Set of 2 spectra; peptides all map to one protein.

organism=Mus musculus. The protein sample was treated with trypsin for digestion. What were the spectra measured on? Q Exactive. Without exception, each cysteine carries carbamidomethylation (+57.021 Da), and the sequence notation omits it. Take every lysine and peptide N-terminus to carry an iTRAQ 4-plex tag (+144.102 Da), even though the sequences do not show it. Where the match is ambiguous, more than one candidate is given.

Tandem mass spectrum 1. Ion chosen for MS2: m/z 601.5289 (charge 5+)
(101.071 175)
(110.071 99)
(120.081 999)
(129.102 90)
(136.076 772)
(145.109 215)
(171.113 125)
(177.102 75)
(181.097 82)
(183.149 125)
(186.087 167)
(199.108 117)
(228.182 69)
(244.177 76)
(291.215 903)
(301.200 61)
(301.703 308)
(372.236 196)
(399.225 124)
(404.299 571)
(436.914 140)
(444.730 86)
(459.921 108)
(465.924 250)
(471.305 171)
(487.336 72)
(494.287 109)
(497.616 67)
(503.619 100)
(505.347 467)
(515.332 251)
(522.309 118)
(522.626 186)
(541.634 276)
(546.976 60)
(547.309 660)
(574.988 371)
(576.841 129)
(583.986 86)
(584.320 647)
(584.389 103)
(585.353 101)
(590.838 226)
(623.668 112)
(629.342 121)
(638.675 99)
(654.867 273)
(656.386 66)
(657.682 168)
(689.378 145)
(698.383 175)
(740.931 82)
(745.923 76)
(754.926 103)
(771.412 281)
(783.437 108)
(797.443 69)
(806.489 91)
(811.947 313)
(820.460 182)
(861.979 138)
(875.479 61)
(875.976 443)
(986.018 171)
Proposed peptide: VGAVNADKHQSLGGQYGVQGFPTIK
Conf.: 0.90
Matched peaks: 291.22 = y(1)+ | 404.30 = y(2)+ | 505.35 = y(3)+ | 301.70 = y(4)++ | 806.49 = y(6)+ | 244.18 = b(1)+ | 301.20 = b(2)+ | 372.24 = b(3)+ | 471.31 = b(4)+ | 585.35 = b(5)+ | 656.39 = b(6)+ | 771.41 = b(7)+ | 522.31 = b(8)++ | 590.84 = b(9)++ | 654.87 = b(10)++ | 436.91 = b(10)+++ | 698.38 = b(11)++ | 465.92 = b(11)+++ | 754.93 = b(12)++ | 503.62 = b(12)+++ | 783.44 = b(13)++ | 522.63 = b(13)+++ | 811.95 = b(14)++ | 541.63 = b(14)+++ | 875.98 = b(15)++ | 584.32 = b(15)+++ | 638.68 = b(16)+++ | 986.02 = b(17)++ | 657.68 = b(17)+++ | 487.34 = y(3)-H2O+ | 584.39 = y(4)-H2O+ | 689.38 = b(11)-H2O++ | 745.92 = b(12)-H2O++ | 171.11 = int AV | 181.10 = int PT-H2O | 186.09 = int NA | 199.11 = int PT | 101.07 = Imm-Q | 110.07 = Imm-H | 120.08 = Imm-F | 136.08 = Imm-Y | 145.11 = tag ion

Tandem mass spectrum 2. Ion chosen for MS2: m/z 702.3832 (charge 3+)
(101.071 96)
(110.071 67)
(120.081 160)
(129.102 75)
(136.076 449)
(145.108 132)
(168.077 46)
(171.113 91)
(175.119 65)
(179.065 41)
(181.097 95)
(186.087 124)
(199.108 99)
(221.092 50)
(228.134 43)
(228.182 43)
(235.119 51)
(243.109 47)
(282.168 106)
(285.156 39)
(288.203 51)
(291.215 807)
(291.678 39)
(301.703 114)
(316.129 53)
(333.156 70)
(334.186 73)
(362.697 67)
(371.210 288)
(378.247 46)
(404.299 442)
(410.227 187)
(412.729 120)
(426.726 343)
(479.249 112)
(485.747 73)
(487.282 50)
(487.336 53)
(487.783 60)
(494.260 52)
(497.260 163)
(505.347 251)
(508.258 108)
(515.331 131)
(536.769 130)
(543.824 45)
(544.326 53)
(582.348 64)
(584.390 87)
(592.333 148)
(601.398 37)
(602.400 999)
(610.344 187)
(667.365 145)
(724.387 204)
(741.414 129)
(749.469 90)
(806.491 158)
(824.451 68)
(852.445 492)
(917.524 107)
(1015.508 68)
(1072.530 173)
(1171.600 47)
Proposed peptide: HQSLGGQYGVQGFPTIK
Conf.: 0.99
Matched peaks: 291.22 = y(1)+ | 404.30 = y(2)+ | 505.35 = y(3)+ | 602.40 = y(4)+ | 301.70 = y(4)++ | 749.47 = y(5)+ | 806.49 = y(6)+ | 282.17 = b(1)+ | 410.23 = b(2)+ | 497.26 = b(3)+ | 610.34 = b(4)+ | 667.37 = b(5)+ | 334.19 = b(5)++ | 724.39 = b(6)+ | 362.70 = b(6)++ | 852.45 = b(7)+ | 426.73 = b(7)++ | 1015.51 = b(8)+ | 508.26 = b(8)++ | 1072.53 = b(9)+ | 536.77 = b(9)++ | 1171.60 = b(10)+ | 487.34 = y(3)-H2O+ | 584.39 = y(4)-H2O+ | 917.52 = y(7)-NH3+ | 479.25 = b(3)-H2O+ | 592.33 = b(4)-H2O+ | 582.35 = a(4)+ | 824.45 = a(7)+ | 171.11 = int LG | 181.10 = int PT-H2O | 186.09 = int GQ | 199.11 = int PT | 221.09 = int YG | 228.13 = int VQ | 243.11 = int GGQ | 285.16 = int GVQ | 333.16 = int QGF | 101.07 = Imm-Q | 110.07 = Imm-H | 120.08 = Imm-F | 136.08 = Imm-Y | 145.11 = tag ion

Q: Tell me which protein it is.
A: Protein disulfide-isomerase A6 (Pdia6, Q922R8).

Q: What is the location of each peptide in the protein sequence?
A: VGAVNADKHQSLGGQYGVQGFPTIK (78-102), HQSLGGQYGVQGFPTIK (86-102).

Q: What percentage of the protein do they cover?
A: covered=25; length=440 residues; coverage=6%